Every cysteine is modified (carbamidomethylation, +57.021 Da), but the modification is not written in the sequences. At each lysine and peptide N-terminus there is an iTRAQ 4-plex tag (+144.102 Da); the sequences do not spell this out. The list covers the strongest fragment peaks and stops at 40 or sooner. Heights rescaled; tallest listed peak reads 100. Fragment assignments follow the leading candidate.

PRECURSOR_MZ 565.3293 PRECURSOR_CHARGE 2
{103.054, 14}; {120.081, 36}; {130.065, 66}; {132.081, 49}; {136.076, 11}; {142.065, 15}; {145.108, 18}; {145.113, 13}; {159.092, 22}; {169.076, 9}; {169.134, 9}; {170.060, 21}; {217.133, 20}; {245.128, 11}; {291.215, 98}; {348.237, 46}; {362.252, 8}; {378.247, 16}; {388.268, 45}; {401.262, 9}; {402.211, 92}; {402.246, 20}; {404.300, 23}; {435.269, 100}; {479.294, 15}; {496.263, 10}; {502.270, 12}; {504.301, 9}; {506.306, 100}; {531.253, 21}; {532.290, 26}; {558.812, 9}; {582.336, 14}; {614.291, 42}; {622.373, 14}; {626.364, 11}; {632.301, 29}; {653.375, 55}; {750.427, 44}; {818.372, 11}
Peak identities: 291.215 is y1+, 404.300 is y2+, 622.373 is y4+, 136.076 is immonium Y, 145.108 is whole tag
Shortlist:
* SLYSMIK [90%]
Modifications: only the fixed ones
Formula: C46[13C]6H88N10[15N]2O13S
Precursor error: -1.4 ppm
Bond coverage: 3 of 6
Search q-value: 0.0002
Measured neutral mass: 1128.644 Da
Order taken from the database: S1-Y3, S4-M5

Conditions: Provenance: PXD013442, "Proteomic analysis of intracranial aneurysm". The sample is from Homo sapiens. Conditions of this sample: material: brain vessel tissue; groups in itraq mix: control and three intracranial aneurysm subgroups (pooled). enzyme=trypsin. Spectra were recorded on LTQ Orbitrap using HCD fragmentation.